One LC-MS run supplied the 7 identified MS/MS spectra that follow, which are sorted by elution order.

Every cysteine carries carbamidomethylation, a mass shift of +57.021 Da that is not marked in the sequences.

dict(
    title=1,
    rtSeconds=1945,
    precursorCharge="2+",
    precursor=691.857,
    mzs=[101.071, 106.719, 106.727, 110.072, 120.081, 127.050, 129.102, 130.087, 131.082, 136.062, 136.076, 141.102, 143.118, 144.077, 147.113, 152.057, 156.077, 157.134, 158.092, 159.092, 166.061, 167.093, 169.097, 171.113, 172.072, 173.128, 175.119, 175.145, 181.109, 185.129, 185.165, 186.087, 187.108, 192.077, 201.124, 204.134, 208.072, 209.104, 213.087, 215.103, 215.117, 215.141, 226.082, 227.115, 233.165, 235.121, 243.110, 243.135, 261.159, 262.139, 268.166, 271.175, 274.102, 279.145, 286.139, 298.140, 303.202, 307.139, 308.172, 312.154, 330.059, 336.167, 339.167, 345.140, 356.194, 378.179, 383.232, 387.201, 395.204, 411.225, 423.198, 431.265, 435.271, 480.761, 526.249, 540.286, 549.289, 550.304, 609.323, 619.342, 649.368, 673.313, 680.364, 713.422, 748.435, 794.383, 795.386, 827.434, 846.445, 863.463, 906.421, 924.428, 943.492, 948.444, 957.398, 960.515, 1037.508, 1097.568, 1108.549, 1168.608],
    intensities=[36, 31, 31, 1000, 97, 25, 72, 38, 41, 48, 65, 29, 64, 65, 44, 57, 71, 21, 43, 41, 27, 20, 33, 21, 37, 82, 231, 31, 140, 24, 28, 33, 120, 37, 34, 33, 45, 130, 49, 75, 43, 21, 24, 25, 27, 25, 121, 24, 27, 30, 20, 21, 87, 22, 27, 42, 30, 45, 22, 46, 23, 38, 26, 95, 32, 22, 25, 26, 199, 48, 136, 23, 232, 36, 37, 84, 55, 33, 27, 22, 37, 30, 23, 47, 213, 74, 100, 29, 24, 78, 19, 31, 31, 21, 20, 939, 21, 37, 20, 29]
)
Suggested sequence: DVAHPDVVDFIR
How sure: very strong
Next best: nothing close
Peak identities: 110.072 imm. H, 960.515 y8, 435.271 y3, 175.119 y1, 748.435 y6, 395.204 a4, 181.109 internal-AH-CO, 423.198 b4, 209.104 internal-AH, 187.108 a2, 120.081 imm. F, 540.286 y9-H2O²⁺, 863.463 y7, 215.103 b2, 143.118 internal-VA-CO, 549.289 y9²⁺, 213.087 internal-PD, 411.225 internal-PDVV, 312.154 internal-PDV, 158.092 y1-NH3, 649.368 y5, 1097.568 y9, 526.249 internal-PDVVD, 480.761 y8²⁺, 550.304 y4, 943.492 y8-NH3, 1168.608 y10, 286.139 b3, 233.165 internal-FI-CO, 261.159 internal-FI, 235.121 internal-HP, 308.172 internal-VAH, 948.444 b9, 271.175 y2-NH3, 171.113 internal-VA

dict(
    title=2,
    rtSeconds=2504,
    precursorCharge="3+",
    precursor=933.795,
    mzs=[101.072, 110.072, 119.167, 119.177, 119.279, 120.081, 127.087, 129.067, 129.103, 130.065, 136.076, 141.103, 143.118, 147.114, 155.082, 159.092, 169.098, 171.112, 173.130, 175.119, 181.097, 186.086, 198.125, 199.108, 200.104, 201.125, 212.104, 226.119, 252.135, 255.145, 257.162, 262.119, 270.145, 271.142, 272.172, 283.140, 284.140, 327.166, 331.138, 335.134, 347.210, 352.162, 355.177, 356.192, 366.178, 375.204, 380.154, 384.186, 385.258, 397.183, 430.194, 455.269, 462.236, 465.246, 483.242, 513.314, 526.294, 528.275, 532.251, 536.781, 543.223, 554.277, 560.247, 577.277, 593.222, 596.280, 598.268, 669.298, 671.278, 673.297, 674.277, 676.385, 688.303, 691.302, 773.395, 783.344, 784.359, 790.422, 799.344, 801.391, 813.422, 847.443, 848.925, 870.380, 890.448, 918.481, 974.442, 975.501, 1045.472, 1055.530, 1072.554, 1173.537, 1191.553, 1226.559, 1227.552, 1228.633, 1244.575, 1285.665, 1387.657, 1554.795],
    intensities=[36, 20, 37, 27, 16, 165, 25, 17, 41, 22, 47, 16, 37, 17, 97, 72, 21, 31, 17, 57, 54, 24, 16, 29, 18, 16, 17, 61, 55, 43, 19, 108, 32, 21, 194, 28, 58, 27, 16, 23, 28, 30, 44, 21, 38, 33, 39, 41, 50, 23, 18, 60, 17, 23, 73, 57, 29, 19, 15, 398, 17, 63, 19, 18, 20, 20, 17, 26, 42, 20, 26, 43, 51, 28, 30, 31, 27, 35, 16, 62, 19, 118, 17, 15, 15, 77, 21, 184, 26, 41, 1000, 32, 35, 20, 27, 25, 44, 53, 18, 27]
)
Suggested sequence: GGFLSNDPWAQAPTAGGVPGAGNYQIPR isolated at M+1
How sure: very strong
Next best: nothing close
Peak identities: 1072.554 y10, 536.781 y10²⁺, 272.172 y2, 975.501 y9, 120.081 imm. F, 847.443 y7, 262.119 b3, 155.082 internal-PG, 918.481 y8, 159.092 imm. W, 226.119 internal-PGA, 284.140 internal-PW, 513.314 y4, 175.119 y1, 252.135 internal-APT-H2O, 181.097 internal-PT-H2O, 1285.665 y13, 385.258 y3, 136.076 imm. Y, 1244.575 b12, 355.177 internal-PWA, 255.145 y2-NH3, 676.385 y5, 1055.530 y10-NH3, 384.186 internal-PTAGG, 101.072 imm. Q, 790.422 y6, 375.204 b4, 270.145 internal-APT, 1173.537 b11, 171.112 internal-PT-CO, 773.395 y6-NH3, 199.108 internal-PT, 283.140 internal-PGAG, 347.210 a4, 691.302 b7, 327.166 internal-PTAG, 1554.795 y16, 1227.552 b12-NH3, 1045.472 b10, 674.277 b7-NH3, 127.087 internal-PG-CO, 1228.633 y12, 186.086 internal-AGG, 335.134 internal-GNY, 397.183 internal-PGAGN, 271.142 internal-AQA, 974.442 b9, 169.098 internal-AP, 1226.559 b12-H2O, 673.297 b7-H2O, 813.422 y17²⁺, 257.162 y4²⁺, 528.275 y10-NH3²⁺, 560.247 internal-PGAGNY, 200.104 internal-AQ, 430.194 internal-LSND, 462.236 b5, 129.067 internal-AG, 173.130 internal-LS-CO, 141.103 internal-AP-CO, 201.125 internal-LS

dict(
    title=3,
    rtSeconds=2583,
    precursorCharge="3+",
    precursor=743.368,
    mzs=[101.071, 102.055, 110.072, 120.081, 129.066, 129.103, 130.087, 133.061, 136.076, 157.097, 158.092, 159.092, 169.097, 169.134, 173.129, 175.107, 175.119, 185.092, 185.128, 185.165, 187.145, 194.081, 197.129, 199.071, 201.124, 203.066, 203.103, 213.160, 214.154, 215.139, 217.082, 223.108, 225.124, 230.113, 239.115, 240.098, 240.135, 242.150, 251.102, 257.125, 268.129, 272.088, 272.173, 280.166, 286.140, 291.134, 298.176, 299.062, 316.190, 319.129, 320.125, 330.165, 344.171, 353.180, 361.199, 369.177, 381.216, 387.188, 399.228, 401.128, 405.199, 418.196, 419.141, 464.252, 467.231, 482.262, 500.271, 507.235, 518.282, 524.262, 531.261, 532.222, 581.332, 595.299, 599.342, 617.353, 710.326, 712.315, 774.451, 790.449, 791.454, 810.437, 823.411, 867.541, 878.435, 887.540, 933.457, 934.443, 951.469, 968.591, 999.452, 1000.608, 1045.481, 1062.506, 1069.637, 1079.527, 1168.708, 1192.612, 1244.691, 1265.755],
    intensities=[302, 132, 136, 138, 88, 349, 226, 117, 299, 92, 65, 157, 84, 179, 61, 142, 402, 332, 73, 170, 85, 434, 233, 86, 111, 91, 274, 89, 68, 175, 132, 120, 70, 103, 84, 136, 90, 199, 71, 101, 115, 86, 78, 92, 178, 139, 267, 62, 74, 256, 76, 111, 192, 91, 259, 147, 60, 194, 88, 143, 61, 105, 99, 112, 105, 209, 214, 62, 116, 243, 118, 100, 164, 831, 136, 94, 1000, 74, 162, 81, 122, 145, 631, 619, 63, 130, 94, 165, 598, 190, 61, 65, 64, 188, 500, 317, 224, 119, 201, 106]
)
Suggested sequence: TTTTLVSDSELQQIDAYWR isolated at M+1
How sure: very strong
Next best: nothing close
Peak identities: 710.326 y5, 595.299 y4, 823.411 y6, 951.469 y7, 175.119 y1, 185.092 b2-H2O, 1079.527 y8, 101.071 imm. Q, 136.076 imm. Y, 203.103 b2, 298.176 internal-TTL-H2O, 361.199 y2, 524.262 y3, 197.129 internal-TL-H2O, 500.271 b5-H2O, 242.150 internal-LQ, 387.188 b4-H2O, 344.171 y2-NH3, 1062.506 y8-NH3, 286.140 b3-H2O, 215.139 internal-TL, 185.165 internal-LV-CO, 934.443 y7-NH3, 159.092 imm. W, 175.107 a2, 599.342 b6-H2O, 217.082 internal-SE, 102.055 imm. E, 1192.612 y9, 531.261 y8-H2O²⁺, 518.282 b5, 330.165 internal-SEL, 467.231 y7-H2O²⁺, 257.125 internal-QQ, 419.141 internal-SDSE, 617.353 b6, 933.457 y7-H2O, 203.066 internal-SD, 213.160 internal-LV, 199.071 internal-SE-H2O, 187.145 internal-TL-CO, 316.190 internal-TTL, 214.154 internal-LQ-CO, 158.092 y1-NH3, 507.235 y3-NH3, 405.199 b4

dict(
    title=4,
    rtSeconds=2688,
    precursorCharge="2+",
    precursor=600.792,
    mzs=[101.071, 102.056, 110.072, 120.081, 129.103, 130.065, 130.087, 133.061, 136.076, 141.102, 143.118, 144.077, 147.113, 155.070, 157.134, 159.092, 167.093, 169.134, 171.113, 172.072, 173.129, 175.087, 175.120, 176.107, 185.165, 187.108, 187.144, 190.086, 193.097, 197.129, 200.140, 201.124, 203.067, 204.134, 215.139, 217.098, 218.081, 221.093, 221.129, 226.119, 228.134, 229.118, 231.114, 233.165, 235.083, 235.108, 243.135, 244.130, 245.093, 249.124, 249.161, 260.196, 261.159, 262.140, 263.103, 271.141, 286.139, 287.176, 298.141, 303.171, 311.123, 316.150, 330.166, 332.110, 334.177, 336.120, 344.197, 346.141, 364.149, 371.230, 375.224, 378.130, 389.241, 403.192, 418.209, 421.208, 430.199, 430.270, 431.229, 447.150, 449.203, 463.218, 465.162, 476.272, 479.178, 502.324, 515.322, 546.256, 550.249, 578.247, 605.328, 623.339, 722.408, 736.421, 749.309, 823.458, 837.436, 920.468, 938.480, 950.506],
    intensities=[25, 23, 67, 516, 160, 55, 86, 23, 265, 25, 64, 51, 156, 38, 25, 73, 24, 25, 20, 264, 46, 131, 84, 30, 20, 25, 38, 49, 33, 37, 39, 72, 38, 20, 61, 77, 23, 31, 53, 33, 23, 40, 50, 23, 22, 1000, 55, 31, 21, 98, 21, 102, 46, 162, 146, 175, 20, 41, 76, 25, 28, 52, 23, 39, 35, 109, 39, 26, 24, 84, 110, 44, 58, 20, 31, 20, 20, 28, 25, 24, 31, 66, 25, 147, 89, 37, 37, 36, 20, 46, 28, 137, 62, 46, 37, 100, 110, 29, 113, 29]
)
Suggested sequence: DFDSLFTLDK
How sure: very strong
Next best: nothing close
Peak identities: 235.108 a2, 120.081 imm. F, 262.140 y2, 129.103 y1-H2O, 147.113 y1, 476.272 y4, 263.103 b2, 623.339 y5, 938.480 y8, 375.224 y3, 823.458 y7, 249.124 internal-FT, 130.087 y1-NH3, 298.141 internal-DSL-H2O, 201.124 internal-SL, 463.218 internal-FDSL, 215.139 internal-TL, 221.129 internal-FT-CO, 316.150 internal-DSL, 231.114 internal-FT-H2O, 173.129 internal-SL-CO, 736.421 y6, 578.247 b5, 261.159 internal-LF, 378.130 b3, 229.118 internal-LD, 187.144 internal-TL-CO, 203.067 internal-DS, 197.129 internal-TL-H2O, 244.130 y2-H2O, 920.468 y8-H2O, 605.328 y5-H2O, 465.162 b4, 303.171 y5-H2O²⁺, 447.150 b4-H2O, 233.165 internal-LF-CO, 330.166 internal-TLD, 245.093 b2-H2O, 550.249 a5

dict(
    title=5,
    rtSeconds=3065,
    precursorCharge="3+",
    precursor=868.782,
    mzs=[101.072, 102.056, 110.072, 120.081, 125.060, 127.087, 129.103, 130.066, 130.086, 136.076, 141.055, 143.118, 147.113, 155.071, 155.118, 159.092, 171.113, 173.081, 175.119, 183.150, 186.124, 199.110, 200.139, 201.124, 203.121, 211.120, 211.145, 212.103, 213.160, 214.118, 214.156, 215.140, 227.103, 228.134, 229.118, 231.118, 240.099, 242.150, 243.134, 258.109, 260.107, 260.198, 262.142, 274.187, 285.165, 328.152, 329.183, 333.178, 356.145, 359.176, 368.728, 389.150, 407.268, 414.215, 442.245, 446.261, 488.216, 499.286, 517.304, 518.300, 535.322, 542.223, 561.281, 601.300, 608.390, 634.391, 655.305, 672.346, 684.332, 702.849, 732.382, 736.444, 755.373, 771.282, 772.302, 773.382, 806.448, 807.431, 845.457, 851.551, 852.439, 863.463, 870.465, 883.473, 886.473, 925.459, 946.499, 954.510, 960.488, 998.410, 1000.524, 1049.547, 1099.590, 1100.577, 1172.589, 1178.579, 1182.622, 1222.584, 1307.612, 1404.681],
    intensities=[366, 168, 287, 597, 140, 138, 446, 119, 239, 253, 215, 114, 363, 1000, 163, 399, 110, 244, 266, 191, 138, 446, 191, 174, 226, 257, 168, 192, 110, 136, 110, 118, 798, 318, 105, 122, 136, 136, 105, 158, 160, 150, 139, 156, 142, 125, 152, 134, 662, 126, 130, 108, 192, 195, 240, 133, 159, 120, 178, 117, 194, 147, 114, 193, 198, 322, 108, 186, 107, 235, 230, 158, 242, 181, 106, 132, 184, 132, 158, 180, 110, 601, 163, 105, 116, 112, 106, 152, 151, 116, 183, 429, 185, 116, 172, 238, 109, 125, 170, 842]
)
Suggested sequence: VMQELATLNVVPEEWGGDVQFLK isolated at M+2
How sure: very strong
Next best: nothing close
Peak identities: 1404.681 y12, 356.145 internal-PEE, 863.463 y8, 120.081 imm. F, 129.103 y1-H2O, 1049.547 y9, 159.092 imm. W, 101.072 imm. Q, 147.113 y1, 634.391 y5, 755.373 b7-H2O, 130.086 y1-NH3, 1178.579 y10, 702.849 y12²⁺, 732.382 y6-NH3, 203.121 a2, 535.322 y4, 601.300 b5, 407.268 y3, 672.346 b6, 1099.590 b10, 806.448 y7, 1000.524 b9, 1307.612 y11, 102.056 imm. E, 488.216 b4, 845.457 y8-H2O, 329.183 internal-TLN, 260.198 y2, 542.223 internal-PEEW, 773.382 b7, 359.176 b3, 231.118 b2, 518.300 y4-NH3, 886.473 b8, 389.150 internal-MQE, 655.305 b6-NH3

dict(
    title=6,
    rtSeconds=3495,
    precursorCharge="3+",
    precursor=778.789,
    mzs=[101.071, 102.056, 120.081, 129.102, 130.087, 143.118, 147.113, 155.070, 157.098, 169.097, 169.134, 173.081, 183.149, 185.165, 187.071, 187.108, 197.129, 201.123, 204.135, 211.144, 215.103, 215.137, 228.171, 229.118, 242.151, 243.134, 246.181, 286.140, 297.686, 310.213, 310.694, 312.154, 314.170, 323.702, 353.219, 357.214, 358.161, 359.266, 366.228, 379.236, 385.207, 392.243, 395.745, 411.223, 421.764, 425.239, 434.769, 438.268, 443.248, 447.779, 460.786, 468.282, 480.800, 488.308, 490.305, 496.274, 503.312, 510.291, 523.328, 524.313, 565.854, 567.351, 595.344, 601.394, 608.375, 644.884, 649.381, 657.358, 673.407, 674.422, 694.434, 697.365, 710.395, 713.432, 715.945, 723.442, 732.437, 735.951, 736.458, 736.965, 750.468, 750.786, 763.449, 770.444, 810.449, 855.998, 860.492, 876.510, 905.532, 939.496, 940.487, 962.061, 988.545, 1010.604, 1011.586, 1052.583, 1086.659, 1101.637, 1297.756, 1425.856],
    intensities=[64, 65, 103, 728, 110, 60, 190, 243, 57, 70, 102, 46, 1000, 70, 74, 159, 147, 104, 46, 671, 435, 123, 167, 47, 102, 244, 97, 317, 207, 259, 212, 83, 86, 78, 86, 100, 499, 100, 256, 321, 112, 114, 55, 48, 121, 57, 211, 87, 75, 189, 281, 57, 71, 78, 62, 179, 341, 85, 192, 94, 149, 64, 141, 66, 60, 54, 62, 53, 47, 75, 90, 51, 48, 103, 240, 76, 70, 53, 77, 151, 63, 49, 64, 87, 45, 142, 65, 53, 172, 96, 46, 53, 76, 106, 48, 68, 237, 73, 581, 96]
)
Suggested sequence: VDVPIVGEVKPVLQQMLELVK isolated at M+1
How sure: very strong
Next best: nothing close
Peak identities: 129.102 y1-H2O, 1297.756 y11, 215.103 b2, 286.140 internal-VGE, 310.213 internal-VPI, 147.113 y1, 496.274 internal-PIVGE, 905.532 y16²⁺, 228.171 y2-H2O, 187.108 a2, 855.998 y15²⁺, 595.344 internal-PIVGEV, 385.207 internal-VGEV, 130.087 y1-NH3, 1010.604 y18²⁺, 713.432 y12²⁺, 357.214 internal-EVK, 359.266 y3, 246.181 y2, 1425.856 y12, 524.313 b5, 314.170 b3, 510.291 b10-NH3²⁺, 312.154 internal-DVP, 488.308 y4, 988.545 y8, 1101.637 y9, 732.437 y6, 601.394 y5, 860.492 y7, 102.056 imm. E, 101.071 imm. Q, 649.381 y11²⁺, 425.239 internal-DVPI, 962.061 y17²⁺, 411.223 b4, 673.407 b13²⁺

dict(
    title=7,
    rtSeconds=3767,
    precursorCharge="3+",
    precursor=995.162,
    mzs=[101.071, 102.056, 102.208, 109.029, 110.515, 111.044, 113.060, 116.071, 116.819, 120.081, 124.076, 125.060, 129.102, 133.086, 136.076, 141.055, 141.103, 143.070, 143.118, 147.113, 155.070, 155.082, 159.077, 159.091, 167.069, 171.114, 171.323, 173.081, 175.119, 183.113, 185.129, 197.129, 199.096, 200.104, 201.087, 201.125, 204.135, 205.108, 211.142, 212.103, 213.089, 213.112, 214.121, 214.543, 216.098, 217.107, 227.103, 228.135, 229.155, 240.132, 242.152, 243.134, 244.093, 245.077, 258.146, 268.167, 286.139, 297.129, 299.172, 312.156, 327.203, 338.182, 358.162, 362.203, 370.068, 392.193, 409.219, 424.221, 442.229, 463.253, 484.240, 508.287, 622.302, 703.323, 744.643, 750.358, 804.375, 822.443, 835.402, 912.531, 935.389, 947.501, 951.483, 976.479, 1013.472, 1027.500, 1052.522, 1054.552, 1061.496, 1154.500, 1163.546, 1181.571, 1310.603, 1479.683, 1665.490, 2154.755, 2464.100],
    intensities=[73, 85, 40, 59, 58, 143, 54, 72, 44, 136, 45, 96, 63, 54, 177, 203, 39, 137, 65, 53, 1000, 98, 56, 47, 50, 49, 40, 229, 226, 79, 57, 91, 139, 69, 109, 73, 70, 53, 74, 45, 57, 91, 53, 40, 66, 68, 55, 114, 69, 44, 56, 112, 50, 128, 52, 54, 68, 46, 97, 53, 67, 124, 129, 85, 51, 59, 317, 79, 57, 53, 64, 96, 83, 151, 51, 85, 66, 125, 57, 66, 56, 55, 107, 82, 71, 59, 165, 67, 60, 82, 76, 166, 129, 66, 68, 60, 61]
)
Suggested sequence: AEAGLAQYEQTVLNALEETENSLVAYR isolated at M+1
How sure: very strong
Next best: nothing close
Peak identities: 409.219 y3, 175.119 y1, 136.076 imm. Y, 1181.571 y10, 1052.522 y9, 1310.603 y11, 822.443 y7, 338.182 y2, 201.087 b2, 951.483 y8, 299.172 internal-LNA, 508.287 y4, 102.056 imm. E, 424.221 b5-H2O, 1163.546 y10-H2O, 101.071 imm. Q, 327.203 internal-VLN, 804.375 b8, 1061.496 b10, 392.193 y3-NH3, 442.229 b5, 242.152 internal-AGL

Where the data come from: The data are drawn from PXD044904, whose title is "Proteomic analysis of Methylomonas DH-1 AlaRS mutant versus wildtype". The sample analysed here came from Methylomonas sp. The study asks why a single-point mutation (L219M) in alanyl-tRNA synthetase raises lactate tolerance in the methanotroph Methylomonas sp. DH-1. Whole-cell proteomes of strains carrying wild-type AlaRS or AlaRS L219M were compared under normal growth and lactate stress. Recorded for this sample: strain: DH-1; material: cells; medium: nitrate mineral salts medium with 20% methane. Cleaved with trypsin. These are HCD spectra acquired on Q Exactive Plus.